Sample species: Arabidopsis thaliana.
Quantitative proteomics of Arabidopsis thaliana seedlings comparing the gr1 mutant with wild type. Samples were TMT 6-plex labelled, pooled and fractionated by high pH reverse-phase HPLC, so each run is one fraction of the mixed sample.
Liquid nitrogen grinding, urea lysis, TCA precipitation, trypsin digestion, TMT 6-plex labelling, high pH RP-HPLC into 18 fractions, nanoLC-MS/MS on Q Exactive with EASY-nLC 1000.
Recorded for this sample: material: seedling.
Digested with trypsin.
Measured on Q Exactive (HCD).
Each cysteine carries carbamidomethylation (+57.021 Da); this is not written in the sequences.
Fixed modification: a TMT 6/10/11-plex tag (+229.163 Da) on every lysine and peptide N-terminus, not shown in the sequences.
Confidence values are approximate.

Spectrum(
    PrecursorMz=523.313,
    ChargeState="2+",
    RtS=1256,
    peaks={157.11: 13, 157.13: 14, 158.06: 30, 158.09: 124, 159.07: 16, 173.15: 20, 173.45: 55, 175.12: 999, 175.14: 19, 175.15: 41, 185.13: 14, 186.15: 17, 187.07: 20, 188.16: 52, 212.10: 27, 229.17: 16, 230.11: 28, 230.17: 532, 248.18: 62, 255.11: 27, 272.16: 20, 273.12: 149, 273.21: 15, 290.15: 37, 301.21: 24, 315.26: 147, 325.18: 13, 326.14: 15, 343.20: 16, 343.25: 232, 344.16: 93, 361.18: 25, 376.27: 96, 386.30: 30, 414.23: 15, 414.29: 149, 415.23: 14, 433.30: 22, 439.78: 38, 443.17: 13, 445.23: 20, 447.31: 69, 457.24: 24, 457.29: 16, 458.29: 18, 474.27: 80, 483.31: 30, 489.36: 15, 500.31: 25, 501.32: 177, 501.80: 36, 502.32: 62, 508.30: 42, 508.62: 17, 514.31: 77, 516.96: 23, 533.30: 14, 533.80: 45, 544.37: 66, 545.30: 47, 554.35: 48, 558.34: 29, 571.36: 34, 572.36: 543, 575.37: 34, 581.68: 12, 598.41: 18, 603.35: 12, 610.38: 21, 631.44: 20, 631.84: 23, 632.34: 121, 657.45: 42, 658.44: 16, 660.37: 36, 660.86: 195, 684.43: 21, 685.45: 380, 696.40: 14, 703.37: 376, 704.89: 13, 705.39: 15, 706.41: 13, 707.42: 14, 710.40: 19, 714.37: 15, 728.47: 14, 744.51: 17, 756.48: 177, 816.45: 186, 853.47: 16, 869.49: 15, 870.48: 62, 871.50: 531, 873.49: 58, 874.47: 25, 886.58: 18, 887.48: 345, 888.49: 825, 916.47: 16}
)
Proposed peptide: LASALADR
Confidence: 99%
Other possibilities: nothing close
Chemical formula: C42[13C]4H81N12[15N]O14
Calculated mass: 1044.6130 Da
Share of listed intensity explained: 62%
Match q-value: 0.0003
From protein: Acetate/butyrate--CoA ligase AAE7, peroxisomal (AAE7, Q8VZF1)
Protein positions: 60-67
Taxon: Arabidopsis thaliana
Neutral mass: 1044.611 Da
Fragment annotation: y_1-H2O (157.11), y_1-NH3 (158.09), internal AS (159.07), y_1 (175.12), internal AL (185.13), internal AD (187.07), internal ASA-H2O (212.10), internal ASA (230.11), whole tag (230.17), internal SAL (272.16), y_2-NH3 (273.12), y_2 (290.15), a_1 (315.26), internal ASAL (343.20), b_1 (343.25), y_3-NH3 (344.16), y_3 (361.18), a_2 (386.30), b_2 (414.29), y_4-NH3 (457.24), b_3-H2O (483.31), b_3 (501.32), prec-H2O^2 (514.31), a_4 (544.37), y_5 (545.30), b_4-H2O (554.35), b_4 (572.36), y_6 (632.34), a_5 (657.45), b_5 (685.45), y_7 (703.37), b_6 (756.48), b_7 (871.50)